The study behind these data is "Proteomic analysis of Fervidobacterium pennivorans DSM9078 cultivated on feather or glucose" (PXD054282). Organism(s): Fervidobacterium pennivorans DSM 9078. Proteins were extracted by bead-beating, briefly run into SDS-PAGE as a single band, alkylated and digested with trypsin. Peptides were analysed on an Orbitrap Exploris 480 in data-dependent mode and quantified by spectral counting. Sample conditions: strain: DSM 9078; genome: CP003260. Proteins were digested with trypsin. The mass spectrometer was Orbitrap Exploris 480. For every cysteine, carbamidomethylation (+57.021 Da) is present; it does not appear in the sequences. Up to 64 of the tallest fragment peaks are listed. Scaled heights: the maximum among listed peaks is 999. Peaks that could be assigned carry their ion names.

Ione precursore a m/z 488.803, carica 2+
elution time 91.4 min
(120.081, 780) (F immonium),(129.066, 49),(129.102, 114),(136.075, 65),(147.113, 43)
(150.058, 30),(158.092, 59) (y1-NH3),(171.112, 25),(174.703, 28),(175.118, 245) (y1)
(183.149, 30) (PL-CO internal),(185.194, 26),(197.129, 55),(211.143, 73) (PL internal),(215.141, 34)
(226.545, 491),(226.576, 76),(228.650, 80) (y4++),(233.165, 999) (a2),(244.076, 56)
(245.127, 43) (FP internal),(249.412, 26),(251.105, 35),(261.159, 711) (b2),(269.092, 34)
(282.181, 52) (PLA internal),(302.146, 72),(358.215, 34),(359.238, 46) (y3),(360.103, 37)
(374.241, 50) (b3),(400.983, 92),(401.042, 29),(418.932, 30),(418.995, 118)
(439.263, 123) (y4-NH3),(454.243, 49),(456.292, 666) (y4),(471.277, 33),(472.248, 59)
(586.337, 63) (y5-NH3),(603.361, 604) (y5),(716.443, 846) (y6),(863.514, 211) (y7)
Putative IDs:
1. LFIFPLAR - very strong
PTMs: none
Chemical formula: C50H77N11O9
Theoretical neutral mass: 975.5906 Da
Explained intensity: 77%
Cleavages seen: 6 of 7
Protein's organism: Fervidobacterium pennivorans
Measured neutral mass: 975.591 Da
Residues the ladder does not order: L6-A7